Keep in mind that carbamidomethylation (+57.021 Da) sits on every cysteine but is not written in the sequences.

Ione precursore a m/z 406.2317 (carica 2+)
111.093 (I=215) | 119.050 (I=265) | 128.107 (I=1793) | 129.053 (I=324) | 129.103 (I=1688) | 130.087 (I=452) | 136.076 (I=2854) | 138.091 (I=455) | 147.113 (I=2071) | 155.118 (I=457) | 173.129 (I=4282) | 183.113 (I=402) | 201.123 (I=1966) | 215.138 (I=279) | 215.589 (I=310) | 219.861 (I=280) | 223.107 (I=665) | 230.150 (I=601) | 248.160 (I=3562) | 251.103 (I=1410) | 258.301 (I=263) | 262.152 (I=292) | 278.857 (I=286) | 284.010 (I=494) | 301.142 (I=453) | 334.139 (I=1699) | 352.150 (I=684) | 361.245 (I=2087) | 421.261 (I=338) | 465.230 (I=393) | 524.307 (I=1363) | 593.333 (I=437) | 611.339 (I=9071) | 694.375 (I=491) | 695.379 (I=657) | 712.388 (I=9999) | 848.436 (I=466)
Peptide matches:
- VTSYLTK, probability 0.99
Modifications: none; Calculated monoisotopic mass: 810.4487 Da; Mass error: +0.2 ppm; Share of listed intensity explained: 86%; Bond coverage: 6 of 6; Source protein: Cytosolic non-specific dipeptidase (CNDP2, Q96KP4); Residues: 357-363; Precursor neutral mass: 810.449 Da
Peak identities: 147.113 y1 | 248.160 y2 | 361.245 y3 | 524.307 y4 | 611.339 y5 | 712.388 y6 | 201.123 b2 | 129.103 y1-H2O | 130.087 y1-NH3 | 230.150 y2-H2O | 593.333 y5-H2O | 694.375 y6-H2O | 183.113 b2-H2O | 173.129 a2 | 215.138 internal-LT | 223.107 internal-SY-CO | 251.103 internal-SY | 334.139 internal-TSY-H2O | 352.150 internal-TSY | 136.076 immonium Y

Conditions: Sample source (organism): Homo sapiens. Fragmentation mode: HCD.